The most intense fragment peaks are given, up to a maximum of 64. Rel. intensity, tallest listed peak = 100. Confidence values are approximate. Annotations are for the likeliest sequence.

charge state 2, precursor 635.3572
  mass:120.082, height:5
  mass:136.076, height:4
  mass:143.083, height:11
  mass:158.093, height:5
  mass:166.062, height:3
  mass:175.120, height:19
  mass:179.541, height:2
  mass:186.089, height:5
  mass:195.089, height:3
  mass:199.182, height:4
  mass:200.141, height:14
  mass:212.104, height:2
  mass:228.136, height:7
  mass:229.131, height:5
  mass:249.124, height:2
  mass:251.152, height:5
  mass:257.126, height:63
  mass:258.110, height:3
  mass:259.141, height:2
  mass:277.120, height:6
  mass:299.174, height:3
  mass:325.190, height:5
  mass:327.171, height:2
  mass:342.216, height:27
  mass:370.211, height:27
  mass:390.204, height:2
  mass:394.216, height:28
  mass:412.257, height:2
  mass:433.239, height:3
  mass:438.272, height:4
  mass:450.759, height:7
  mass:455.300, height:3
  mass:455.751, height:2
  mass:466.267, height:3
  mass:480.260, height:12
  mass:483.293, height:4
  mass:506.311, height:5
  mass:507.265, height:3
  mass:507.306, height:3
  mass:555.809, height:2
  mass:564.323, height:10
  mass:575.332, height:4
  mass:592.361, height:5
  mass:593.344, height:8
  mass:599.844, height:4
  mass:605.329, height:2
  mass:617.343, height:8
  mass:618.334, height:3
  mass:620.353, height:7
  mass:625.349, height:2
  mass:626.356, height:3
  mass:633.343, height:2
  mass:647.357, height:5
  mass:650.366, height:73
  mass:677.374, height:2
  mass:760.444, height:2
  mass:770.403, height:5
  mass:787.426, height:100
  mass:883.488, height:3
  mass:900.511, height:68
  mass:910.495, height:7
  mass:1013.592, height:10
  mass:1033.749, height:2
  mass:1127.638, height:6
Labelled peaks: 175.120 y1 +R; 480.260 y4 +GFT; 593.344 y5 +L; 650.366 y6 +G; 787.426 y7 +H; 394.216 y7++; 900.511 y8 +L; 450.759 y8++; 1013.592 y9 +I; 507.306 y9++; 1127.638 y10 +N; 564.323 y10++; 599.844 y11++ +A; 143.083 b2 +AA; 257.126 b3 +N; 370.211 b4 +I; 483.293 b5 +L; 620.353 b6 +H; 677.374 b7 +G; 158.093 y1-NH3; 259.141 y2-NH3; 575.332 y5-H2O; 633.343 y6-NH3; 770.403 y7-NH3; 883.488 y8-NH3; 555.809 y10-NH3++; 466.267 b5-NH3; 229.131 a3; 342.216 a4; 455.300 a5; 592.361 a6; 626.356 parent-H2O++; 186.089 int(AN); 195.089 int(HG); 200.141 int(NI-CO); 228.136 int(NI); 249.124 int(FT); 251.152 int(LH); 299.174 int(ANI); 412.257 int(ANIL); 120.082 F immonium
ID: AANILHGLGFTR
Reliability: 99%
Modifications: none; Precursor mass error: +0.7 ppm; Intensity explained: 87%; From protein: ATP-binding cassette sub-family F member 2 (LOC113499837, A0A7E5W7J7); Species: Trichoplusia ni; Observed mass: 1268.700 Da; Residues whose order the peaks leave open: G9-T11

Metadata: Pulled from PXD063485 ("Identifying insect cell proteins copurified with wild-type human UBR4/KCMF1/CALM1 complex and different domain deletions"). Source species: Trichoplusia ni. The proteins were cleaved with trypsin. Fragmentation: HCD; instrument: Orbitrap Exploris 480.